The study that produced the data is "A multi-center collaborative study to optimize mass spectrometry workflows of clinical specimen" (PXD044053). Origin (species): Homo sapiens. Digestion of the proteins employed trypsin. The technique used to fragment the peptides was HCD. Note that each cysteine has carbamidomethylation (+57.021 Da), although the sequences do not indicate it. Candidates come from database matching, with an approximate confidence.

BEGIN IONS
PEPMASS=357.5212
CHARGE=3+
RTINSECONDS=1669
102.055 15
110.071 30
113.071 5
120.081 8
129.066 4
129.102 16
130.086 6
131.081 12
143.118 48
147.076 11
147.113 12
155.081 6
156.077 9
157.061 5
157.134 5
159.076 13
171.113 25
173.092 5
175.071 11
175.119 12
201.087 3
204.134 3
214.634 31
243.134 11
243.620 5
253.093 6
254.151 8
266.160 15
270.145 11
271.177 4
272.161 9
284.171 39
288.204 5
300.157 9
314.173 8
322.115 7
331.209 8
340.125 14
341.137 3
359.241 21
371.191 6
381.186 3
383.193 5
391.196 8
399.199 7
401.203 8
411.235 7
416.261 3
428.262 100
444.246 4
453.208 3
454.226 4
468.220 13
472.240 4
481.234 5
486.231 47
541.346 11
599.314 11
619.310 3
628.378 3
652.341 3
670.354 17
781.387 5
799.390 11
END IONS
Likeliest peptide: TGLEAISN(deam)HK
Conf.: 0.99
Not ruled out: none in contention
Elemental formula: C45H75N13O17
Precursor mass error: +1.3 ppm
Share of listed intensity explained: 49%
Cleavages seen: 8 of 9
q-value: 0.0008
Protein's organism: Homo sapiens
Precursor neutral mass: 1069.542 Da
Residues the ladder does not order: T1-G2
Peak labels: 102.055 (imm(E)) | 110.071 (imm(H)) | 129.102 (y_1-H2O) | 130.086 (y_1-NH3) | 131.081 (a_2) | 147.113 (y_1) | 159.076 (b_2) | 243.620 (y_4²⁺) | 254.151 (b_3-H2O) | 266.160 (y_2-H2O) | 272.161 (b_3) | 284.171 (y_2) | 300.157 (int. GLE) | 314.173 (int. LEA) | 322.115 (int. SN(deam)H-H2O) | 340.125 (int. SN(deam)H) | 371.191 (int. GLEA) | 381.186 (y_3-H2O) | 383.193 (b_4-H2O) | 391.196 (y_7-H2O²⁺) | 399.199 (y_3) | 401.203 (b_4) | 444.246 (a_5) | 453.208 (int. ISN(deam)H) | 454.226 (b_5-H2O) | 468.220 (y_4-H2O) | 472.240 (b_5) | 486.231 (y_4) | 599.314 (y_5) | 652.341 (y_6-H2O) | 670.354 (y_6) | 781.387 (y_7-H2O) | 799.390 (y_7)